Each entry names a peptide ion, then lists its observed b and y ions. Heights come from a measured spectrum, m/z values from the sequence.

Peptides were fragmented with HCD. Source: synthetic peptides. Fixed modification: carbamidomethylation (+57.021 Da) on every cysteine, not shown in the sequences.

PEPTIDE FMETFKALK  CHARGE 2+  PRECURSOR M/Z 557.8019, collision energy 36
967.53 / 330 <y8>
855.41 / 80 <b7>
836.49 / 999 <y7>
707.45 / 529 <y6>
606.40 / 290 <y5>
509.21 / 30 <b4>
484.27 / 90 <y8²⁺>
459.33 / 320 <y4>
408.16 / 40 <b3>
331.23 / 380 <y3>
279.12 / 350 <b2>
260.20 / 140 <y2>
147.11 / 420 <y1>

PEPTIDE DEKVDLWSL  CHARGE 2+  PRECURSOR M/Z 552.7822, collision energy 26
973.46 / 230 <b8>
886.43 / 529 <b7>
860.49 / 100 <y7>
700.35 / 360 <b6>
587.27 / 90 <b5>
487.23 / 50 <b8²⁺>
472.24 / 50 <b4>
443.72 / 90 <b7²⁺>
405.21 / 80 <y3>
373.17 / 40 <b3>
245.08 / 60 <b2>
219.13 / 999 <y2>
132.10 / 350 <y1>

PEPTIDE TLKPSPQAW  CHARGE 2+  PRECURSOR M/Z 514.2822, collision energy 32
926.51 / 30 <y8>
823.47 / 360 <b8>
813.43 / 430 <y7>
752.43 / 330 <b7>
685.33 / 130 <y6>
624.37 / 50 <b6>
588.28 / 30 <y5>
527.32 / 230 <b5>
501.25 / 220 <y4>
440.29 / 30 <b4>
412.24 / 60 <b8²⁺>
376.72 / 150 <b7²⁺>
343.23 / 40 <b3>
312.69 / 70 <b6²⁺>
276.13 / 529 <y2>
215.14 / 210 <b2>
205.10 / 999 <y1>

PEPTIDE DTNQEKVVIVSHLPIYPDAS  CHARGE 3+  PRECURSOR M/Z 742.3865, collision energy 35
1463.79 / 40 <b13>
1350.70 / 50 <b12>
1213.64 / 160 <b11>
1126.61 / 90 <b10>
1027.54 / 100 <b9>
1025.04 / 70 <b18²⁺>
967.52 / 30 <b17²⁺>
919.00 / 200 <b16²⁺>
914.46 / 180 <b8>
837.46 / 539 <b15²⁺>
815.39 / 180 <b7>
780.92 / 190 <b14²⁺>
732.40 / 999 <b13²⁺>
675.85 / 699 <b12²⁺>
607.32 / 70 <b11²⁺>
588.23 / 160 <b5>
563.81 / 70 <b10²⁺>
552.23 / 130 <y5>
514.27 / 50 <b9²⁺>
459.18 / 90 <b4>
457.73 / 20 <b8²⁺>
389.17 / 969 <y4>
331.12 / 30 <b3>
292.11 / 30 <y3>
217.08 / 250 <b2>
177.09 / 260 <y2>
106.05 / 320 <y1>

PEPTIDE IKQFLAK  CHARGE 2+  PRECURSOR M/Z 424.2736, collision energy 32
734.46 / 929 <y6>
701.43 / 30 <b6>
630.40 / 30 <b5>
606.36 / 999 <y5>
517.31 / 140 <b4>
478.30 / 380 <y4>
370.24 / 130 <b3>
367.73 / 490 <y6²⁺>
331.23 / 270 <y3>
242.19 / 140 <b2>
218.15 / 420 <y2>
147.11 / 400 <y1>